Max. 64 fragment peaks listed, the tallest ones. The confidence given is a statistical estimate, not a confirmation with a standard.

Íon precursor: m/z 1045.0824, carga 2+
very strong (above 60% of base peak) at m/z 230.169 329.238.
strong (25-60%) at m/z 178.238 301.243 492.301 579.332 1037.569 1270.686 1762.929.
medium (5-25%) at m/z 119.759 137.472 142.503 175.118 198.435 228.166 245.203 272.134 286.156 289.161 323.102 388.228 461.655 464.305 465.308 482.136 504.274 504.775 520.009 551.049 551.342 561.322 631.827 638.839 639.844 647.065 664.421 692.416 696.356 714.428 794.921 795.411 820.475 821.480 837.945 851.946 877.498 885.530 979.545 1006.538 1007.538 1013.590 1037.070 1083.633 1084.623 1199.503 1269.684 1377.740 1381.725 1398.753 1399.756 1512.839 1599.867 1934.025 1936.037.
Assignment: (+229.16)-VYSLQGEAQAVNVLVNR
Match probability: 99%
Modifications: a TMT 6/10/11-plex tag on the N-terminus
Elemental formula: C89[13C]4H154N25[15N]O28
Precursor error: -1.3 ppm
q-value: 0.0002
Residues the ladder does not order: A8-V11, N12-L14
Annotated peaks:
m/z 175.118: y1
m/z 289.161: y2
m/z 388.228: y3
m/z 714.428: y6
m/z 1083.633: y10
m/z 1269.684: y12
m/z 329.238: b1
m/z 492.301: b2
m/z 579.332: b3
m/z 692.416: b4
m/z 820.475: b5
m/z 877.498: b6
m/z 1006.538: b7
m/z 272.134: y2-NH3
m/z 561.322: b3-H2O
m/z 301.243: a1
m/z 464.305: a2
m/z 551.342: a3
m/z 664.421: a4
m/z 230.169: cleaved tag

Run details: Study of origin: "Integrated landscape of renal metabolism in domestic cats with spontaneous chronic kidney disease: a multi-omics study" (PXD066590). This sample is of Felis catus origin. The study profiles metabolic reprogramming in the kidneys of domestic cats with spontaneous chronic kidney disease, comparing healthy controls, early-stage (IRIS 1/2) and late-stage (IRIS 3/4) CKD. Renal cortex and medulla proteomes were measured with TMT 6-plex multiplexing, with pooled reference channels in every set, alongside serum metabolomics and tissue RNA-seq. Sample conditions: material: kidney cortex. The peptides come from proteins digested with trypsin. Measurements were performed with Orbitrap Fusion Lumos as the instrument.